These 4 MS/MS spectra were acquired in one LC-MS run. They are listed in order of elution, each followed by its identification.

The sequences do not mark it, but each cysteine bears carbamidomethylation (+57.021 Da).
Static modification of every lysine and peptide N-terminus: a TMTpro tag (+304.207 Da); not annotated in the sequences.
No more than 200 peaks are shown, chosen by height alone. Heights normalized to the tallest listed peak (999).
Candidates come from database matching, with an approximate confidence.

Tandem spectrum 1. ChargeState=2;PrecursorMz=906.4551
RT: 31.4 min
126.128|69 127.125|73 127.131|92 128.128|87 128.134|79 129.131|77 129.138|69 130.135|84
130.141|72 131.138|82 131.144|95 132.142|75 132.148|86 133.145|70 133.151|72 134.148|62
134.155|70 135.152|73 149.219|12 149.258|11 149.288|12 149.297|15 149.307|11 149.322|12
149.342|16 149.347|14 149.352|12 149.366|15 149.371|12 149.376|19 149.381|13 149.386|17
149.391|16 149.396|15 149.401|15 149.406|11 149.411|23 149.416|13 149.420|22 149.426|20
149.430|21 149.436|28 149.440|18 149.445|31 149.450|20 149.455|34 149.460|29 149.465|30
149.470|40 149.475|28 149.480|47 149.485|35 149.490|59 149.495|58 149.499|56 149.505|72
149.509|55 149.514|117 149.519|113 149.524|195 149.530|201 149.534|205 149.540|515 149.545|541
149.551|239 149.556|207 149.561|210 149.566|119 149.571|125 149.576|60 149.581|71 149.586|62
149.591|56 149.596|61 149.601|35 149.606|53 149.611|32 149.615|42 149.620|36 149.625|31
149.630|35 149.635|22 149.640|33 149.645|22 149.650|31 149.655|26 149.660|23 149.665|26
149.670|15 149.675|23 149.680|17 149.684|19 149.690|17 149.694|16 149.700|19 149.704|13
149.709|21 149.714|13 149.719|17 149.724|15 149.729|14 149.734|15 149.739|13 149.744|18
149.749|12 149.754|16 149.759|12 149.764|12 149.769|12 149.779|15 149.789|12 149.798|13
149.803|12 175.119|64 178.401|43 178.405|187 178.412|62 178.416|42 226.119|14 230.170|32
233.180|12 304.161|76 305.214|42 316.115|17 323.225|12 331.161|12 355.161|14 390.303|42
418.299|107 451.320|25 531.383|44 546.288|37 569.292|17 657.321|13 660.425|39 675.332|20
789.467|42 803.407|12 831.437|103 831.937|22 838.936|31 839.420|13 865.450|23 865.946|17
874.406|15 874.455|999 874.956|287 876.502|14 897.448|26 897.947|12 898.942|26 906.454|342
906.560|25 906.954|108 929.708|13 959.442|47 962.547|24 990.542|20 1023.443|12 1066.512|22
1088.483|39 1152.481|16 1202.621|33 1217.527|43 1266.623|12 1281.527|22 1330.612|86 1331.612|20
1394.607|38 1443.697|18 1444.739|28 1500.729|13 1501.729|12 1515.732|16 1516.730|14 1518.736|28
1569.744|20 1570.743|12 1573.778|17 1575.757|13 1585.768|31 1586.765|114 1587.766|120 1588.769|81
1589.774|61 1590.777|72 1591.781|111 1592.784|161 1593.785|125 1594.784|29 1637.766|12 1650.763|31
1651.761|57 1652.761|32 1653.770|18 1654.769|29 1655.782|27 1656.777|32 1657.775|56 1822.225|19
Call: LLEESNM[Oxidation]ELEER
Match probability: 0.90
Could also be: none
Modified residues: oxidation on M7
Bonds covered: 10 of 11
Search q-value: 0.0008
Protein's organism: Homo sapiens
Observed mass: 1810.896 Da
Ion assignments: 126.128 [reporter]; 127.125 [reporter]; 127.131 [reporter]; 128.128 [reporter]; 128.134 [reporter]; 129.131 [reporter]; 129.138 [reporter]; 130.135 [reporter]; 130.141 [reporter]; 131.138 [reporter]; 131.144 [reporter]; 132.142 [reporter]; 132.148 [reporter]; 133.145 [reporter]; 133.151 [reporter]; 134.148 [reporter]; 134.155 [reporter]; 135.152 [reporter]; 175.119 [y1]; 304.161 [y2]; 305.214 [tag ion]; 390.303 [a1]; 418.299 [b1]; 531.383 [b2]; 546.288 [y4]; 657.321 [y5-H2O]; 660.425 [b3]; 675.332 [y5]; 789.467 [b4]; 874.455 [prec-CH4SO++]; 874.956 [prec-CH4SO++ 13C]; 876.502 [b5]; 897.448 [prec-H2O++]; 897.947 [prec-H2O++ 13C]; 906.454 [prec++]; 906.954 [prec++ 13C]; 959.442 [y8-CH4SO]; 962.547 [a6]; 990.542 [b6]; 1023.443 [y8]; 1088.483 [y9-CH4SO]; 1152.481 [y9]; 1202.621 [b8-CH4SO]; 1217.527 [y10-CH4SO]; 1266.623 [b8]; 1281.527 [y10]; 1330.612 [y11-CH4SO]; 1331.612 [y11-CH4SO 13C]; 1394.607 [y11]; 1444.739 [b10-CH4SO]

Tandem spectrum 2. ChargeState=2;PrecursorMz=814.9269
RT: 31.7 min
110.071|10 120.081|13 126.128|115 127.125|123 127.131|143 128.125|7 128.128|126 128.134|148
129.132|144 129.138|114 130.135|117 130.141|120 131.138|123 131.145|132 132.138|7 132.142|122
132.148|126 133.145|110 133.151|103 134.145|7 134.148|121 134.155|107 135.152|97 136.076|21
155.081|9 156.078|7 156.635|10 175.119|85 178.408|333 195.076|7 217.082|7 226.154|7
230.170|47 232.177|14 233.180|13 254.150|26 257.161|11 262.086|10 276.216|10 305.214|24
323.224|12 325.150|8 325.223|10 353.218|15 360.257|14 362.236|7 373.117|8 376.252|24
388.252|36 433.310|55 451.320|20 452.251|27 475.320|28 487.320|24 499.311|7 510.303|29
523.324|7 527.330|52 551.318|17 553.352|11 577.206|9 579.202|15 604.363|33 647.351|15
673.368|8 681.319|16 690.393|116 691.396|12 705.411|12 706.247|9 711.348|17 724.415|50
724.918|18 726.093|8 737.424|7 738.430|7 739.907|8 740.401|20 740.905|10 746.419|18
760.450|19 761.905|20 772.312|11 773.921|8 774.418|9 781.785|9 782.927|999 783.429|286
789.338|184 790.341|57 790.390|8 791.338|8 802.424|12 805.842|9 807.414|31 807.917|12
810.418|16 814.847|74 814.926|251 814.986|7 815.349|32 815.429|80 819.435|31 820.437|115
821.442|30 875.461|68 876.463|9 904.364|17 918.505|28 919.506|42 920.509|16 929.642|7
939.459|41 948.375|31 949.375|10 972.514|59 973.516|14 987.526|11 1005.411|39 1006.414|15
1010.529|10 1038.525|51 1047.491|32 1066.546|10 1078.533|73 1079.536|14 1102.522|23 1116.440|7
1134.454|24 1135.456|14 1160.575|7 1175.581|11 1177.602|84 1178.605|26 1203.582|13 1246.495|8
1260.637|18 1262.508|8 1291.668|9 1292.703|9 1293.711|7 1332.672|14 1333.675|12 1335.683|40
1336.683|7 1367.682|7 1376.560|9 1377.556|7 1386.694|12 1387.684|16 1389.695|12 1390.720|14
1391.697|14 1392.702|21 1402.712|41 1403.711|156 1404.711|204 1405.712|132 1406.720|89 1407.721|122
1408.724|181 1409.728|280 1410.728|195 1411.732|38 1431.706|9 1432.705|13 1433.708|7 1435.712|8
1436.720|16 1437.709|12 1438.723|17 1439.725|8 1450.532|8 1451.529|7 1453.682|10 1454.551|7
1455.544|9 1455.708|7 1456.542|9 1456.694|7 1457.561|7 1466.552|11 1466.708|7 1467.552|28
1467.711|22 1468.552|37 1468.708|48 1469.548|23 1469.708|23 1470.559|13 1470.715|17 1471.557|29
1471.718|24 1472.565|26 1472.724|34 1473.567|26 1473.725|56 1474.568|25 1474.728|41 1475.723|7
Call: M[Oxidation]VCVEYPGVVR
Match probability: 0.90
Could also be: none
Modified residues: oxidation on M1
Bonds covered: 7 of 10
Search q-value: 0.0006
Protein's organism: Homo sapiens
Observed mass: 1627.839 Da
Ion assignments: 126.128 [reporter]; 127.125 [reporter]; 127.131 [reporter]; 128.125 [reporter]; 128.128 [reporter]; 128.134 [reporter]; 129.132 [reporter]; 129.138 [reporter]; 130.135 [reporter]; 130.141 [reporter]; 131.138 [reporter]; 131.145 [reporter]; 132.138 [reporter]; 132.142 [reporter]; 132.148 [reporter]; 133.145 [reporter]; 133.151 [reporter]; 134.145 [reporter]; 134.148 [reporter]; 134.155 [reporter]; 135.152 [reporter]; 136.076 [Y immonium]; 175.119 [y1]; 257.161 [y2-NH3]; 305.214 [tag ion]; 452.251 [b1]; 487.320 [b2-CH4SO]; 510.303 [y5-NH3]; 523.324 [a2]; 527.330 [y5]; 551.318 [b2]; 647.351 [b3-CH4SO]; 673.368 [y6-NH3]; 690.393 [y6]; 691.396 [y6 13C]; 711.348 [b3]; 746.419 [b4-CH4SO]; 782.927 [prec-CH4SO++]; 783.429 [prec-CH4SO++ 13C]; 810.418 [b4]; 814.926 [prec++]; 815.429 [prec++ 13C]; 819.435 [y7]; 875.461 [b5-CH4SO]; 876.463 [b5-CH4SO 13C]; 918.505 [y8]; 939.459 [b5]; 1038.525 [b6-CH4SO]; 1078.533 [y9]; 1079.536 [y9 13C]; 1102.522 [b6]; 1160.575 [y10-NH3]; 1177.602 [y10]; 1178.605 [y10 13C]; 1291.668 [b9-CH4SO]; 1436.720 [b10-H2O]

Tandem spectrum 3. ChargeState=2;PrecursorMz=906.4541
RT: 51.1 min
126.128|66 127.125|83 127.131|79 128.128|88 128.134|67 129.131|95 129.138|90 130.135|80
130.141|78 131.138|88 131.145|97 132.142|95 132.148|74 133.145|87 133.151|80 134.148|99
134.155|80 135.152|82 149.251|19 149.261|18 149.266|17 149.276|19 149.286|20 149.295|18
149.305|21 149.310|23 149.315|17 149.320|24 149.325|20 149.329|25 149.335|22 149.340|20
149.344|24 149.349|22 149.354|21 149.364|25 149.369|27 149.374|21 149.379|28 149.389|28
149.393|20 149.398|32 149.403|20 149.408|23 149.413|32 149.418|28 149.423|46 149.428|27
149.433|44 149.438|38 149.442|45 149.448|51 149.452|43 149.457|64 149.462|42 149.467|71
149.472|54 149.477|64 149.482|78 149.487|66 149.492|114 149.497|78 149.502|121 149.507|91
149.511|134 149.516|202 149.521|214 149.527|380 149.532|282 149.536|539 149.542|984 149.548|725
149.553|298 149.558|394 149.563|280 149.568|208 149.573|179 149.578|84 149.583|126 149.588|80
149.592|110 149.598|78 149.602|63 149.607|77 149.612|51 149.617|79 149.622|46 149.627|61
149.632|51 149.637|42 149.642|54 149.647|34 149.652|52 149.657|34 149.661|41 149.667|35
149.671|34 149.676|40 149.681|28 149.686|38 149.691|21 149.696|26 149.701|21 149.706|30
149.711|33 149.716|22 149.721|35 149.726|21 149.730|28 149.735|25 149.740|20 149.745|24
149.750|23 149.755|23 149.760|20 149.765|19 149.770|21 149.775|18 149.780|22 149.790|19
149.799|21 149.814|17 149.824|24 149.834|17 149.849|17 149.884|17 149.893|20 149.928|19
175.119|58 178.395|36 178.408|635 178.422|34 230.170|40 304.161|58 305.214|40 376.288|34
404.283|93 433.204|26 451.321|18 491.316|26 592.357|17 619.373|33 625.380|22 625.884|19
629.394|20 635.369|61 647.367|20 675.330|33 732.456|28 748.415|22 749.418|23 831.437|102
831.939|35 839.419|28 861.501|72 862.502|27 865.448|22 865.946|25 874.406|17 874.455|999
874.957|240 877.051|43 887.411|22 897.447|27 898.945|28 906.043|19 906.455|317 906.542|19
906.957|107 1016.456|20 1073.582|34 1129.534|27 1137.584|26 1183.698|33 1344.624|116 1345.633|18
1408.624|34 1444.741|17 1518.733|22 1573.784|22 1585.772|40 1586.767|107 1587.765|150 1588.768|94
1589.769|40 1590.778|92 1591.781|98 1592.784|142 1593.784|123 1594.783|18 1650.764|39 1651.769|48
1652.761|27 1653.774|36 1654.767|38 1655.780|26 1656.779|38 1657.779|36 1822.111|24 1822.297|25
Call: VSQLEM[Oxidation]ELEEER
Match probability: 0.90
Could also be: none
Modified residues: oxidation on M6
Bonds covered: 9 of 11
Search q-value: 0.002
Protein's organism: Homo sapiens
Observed mass: 1810.894 Da
Ion assignments: 126.128 [reporter]; 127.125 [reporter]; 127.131 [reporter]; 128.128 [reporter]; 128.134 [reporter]; 129.131 [reporter]; 129.138 [reporter]; 130.135 [reporter]; 130.141 [reporter]; 131.138 [reporter]; 131.145 [reporter]; 132.142 [reporter]; 132.148 [reporter]; 133.145 [reporter]; 133.151 [reporter]; 134.148 [reporter]; 134.155 [reporter]; 135.152 [reporter]; 175.119 [y1]; 304.161 [y2]; 305.214 [tag ion]; 376.288 [a1]; 404.283 [b1]; 433.204 [y3]; 491.316 [b2]; 619.373 [b3]; 675.330 [y5]; 732.456 [b4]; 861.501 [b5]; 862.502 [b5 13C]; 874.455 [prec-CH4SO++]; 874.957 [prec-CH4SO++ 13C]; 887.411 [y7-CH4SO]; 897.447 [prec-H2O++]; 906.455 [prec++]; 906.957 [prec++ 13C]; 1016.456 [y8-CH4SO]; 1073.582 [b7-CH4SO]; 1129.534 [y9-CH4SO]; 1137.584 [b7]; 1344.624 [y11-CH4SO]; 1345.633 [y11-CH4SO 13C]; 1408.624 [y11]; 1444.741 [b10-CH4SO]; 1573.784 [b11-CH4SO]

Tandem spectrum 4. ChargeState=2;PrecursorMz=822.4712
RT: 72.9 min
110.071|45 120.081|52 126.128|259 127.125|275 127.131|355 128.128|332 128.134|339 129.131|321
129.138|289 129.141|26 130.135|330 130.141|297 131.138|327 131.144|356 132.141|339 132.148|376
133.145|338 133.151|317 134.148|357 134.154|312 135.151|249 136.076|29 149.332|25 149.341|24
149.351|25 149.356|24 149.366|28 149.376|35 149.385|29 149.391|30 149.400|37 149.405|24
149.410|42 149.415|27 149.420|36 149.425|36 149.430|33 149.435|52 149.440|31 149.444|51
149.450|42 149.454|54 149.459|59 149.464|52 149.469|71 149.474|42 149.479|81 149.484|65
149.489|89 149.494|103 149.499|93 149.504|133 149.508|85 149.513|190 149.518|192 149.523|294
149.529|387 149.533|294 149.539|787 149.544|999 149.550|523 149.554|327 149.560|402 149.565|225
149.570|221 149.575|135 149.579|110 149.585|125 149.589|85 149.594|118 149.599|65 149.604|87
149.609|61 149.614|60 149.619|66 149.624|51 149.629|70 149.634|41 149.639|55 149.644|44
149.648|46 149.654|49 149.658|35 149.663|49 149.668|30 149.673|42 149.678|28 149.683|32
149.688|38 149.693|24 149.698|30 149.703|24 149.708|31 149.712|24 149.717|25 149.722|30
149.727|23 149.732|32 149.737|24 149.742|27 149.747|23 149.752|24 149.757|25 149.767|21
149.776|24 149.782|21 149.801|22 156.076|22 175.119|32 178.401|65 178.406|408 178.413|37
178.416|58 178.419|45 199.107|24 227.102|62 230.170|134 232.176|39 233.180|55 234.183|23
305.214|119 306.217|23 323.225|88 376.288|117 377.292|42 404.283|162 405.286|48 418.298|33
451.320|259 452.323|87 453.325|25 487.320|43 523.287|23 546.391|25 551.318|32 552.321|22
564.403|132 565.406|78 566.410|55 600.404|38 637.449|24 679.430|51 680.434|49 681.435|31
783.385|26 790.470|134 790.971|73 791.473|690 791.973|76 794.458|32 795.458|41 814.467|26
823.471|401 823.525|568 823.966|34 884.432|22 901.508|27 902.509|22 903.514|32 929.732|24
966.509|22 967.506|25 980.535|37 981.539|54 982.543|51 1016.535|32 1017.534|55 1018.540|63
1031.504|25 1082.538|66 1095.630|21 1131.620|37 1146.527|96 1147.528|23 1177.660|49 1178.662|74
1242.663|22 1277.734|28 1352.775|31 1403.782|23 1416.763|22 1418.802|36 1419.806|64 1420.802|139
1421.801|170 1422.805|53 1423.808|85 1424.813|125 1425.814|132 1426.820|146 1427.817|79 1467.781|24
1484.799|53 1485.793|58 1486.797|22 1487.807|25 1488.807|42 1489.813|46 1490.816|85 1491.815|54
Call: VM[Oxidation]IWDDLK
Match probability: 0.90
Could also be: none
Modified residues: oxidation on M2
Bonds covered: 7 of 7
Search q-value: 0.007
Protein's organism: Homo sapiens
Observed mass: 1642.928 Da
Ion assignments: 126.128 [reporter]; 127.125 [reporter]; 127.131 [reporter]; 128.128 [reporter]; 128.134 [reporter]; 129.131 [reporter]; 129.138 [reporter]; 129.141 [reporter]; 130.135 [reporter]; 130.141 [reporter]; 131.138 [reporter]; 131.144 [reporter]; 132.141 [reporter]; 132.148 [reporter]; 133.145 [reporter]; 133.151 [reporter]; 134.148 [reporter]; 134.154 [reporter]; 135.151 [reporter]; 305.214 [tag ion]; 306.217 [tag ion 13C]; 376.288 [a1]; 377.292 [a1 13C]; 404.283 [b1]; 405.286 [b1 13C]; 451.320 [y1]; 452.323 [y1 13C]; 453.325 [y1 13C2]; 487.320 [b2-CH4SO]; 546.391 [y2-H2O]; 551.318 [b2]; 552.321 [b2 13C]; 564.403 [y2]; 565.406 [y2 13C]; 566.410 [y2 13C2]; 600.404 [b3-CH4SO]; 679.430 [y3]; 790.470 [prec-CH4SO++]; 790.971 [prec-CH4SO++ 13C]; 794.458 [y4]; 901.508 [b5-CH4SO]; 902.509 [b5-CH4SO 13C]; 980.535 [y5]; 1016.535 [b6-CH4SO]

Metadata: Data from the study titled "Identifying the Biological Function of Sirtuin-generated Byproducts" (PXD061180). Species sampled: Homo sapiens. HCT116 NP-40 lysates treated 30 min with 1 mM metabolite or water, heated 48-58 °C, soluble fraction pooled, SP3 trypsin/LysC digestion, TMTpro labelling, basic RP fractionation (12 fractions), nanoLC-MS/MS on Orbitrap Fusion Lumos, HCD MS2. Sample details: strain: HCT116; material: cell lysate; extract: soluble fraction after 48-58 °C heat gradient; multiplexed treatments: water control, O-acetyl-ADP-ribose, ADP-ribose, nicotinamide, NAD, AMP (1 mM each). Peptides were generated by digestion with trypsin. These are HCD spectra acquired on Orbitrap Fusion Lumos.